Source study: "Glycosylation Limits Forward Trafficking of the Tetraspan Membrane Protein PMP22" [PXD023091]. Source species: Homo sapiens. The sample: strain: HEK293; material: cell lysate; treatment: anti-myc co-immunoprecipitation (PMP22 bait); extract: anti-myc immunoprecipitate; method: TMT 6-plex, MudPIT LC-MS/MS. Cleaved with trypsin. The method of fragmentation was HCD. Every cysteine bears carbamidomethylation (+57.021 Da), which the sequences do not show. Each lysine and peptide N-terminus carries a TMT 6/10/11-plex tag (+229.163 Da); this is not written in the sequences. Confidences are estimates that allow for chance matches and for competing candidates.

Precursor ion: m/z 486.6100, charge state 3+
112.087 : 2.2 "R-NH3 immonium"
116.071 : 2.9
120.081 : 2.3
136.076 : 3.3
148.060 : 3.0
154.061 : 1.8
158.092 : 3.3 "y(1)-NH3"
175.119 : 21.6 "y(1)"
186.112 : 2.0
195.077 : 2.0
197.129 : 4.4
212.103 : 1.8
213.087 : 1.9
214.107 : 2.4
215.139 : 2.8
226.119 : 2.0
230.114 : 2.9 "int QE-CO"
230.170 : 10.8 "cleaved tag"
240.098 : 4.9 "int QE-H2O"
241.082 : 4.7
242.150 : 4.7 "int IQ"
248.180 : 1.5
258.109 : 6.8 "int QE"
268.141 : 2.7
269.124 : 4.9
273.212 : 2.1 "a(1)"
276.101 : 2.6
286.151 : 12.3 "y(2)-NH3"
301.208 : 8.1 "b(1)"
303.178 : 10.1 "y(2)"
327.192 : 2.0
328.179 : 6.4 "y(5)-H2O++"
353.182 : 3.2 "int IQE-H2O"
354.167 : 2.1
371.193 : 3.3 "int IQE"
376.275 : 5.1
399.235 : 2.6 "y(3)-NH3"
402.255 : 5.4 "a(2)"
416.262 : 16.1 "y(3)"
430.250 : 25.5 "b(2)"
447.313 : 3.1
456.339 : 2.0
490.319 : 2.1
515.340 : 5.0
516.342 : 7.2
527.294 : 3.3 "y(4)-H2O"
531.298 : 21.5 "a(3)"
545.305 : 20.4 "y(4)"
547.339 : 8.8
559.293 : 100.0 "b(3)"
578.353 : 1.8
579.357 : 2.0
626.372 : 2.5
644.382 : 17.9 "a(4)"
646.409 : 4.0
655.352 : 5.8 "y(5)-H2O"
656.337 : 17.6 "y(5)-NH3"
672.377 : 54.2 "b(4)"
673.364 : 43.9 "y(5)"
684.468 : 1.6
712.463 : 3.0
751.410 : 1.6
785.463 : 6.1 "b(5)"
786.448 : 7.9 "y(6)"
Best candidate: AEELIQEIQR (0.99)
Elemental formula: C60[13C]4H109N16[15N]O21
Calculated monoisotopic mass: 1456.8088 Da
Precursor error: -0.5 ppm
From protein: Rab GTPase-binding effector protein 2 (RABEP2, Q9H5N1)
Taxon: Homo sapiens
Observed mass: 1456.808 Da
Order taken from the database: none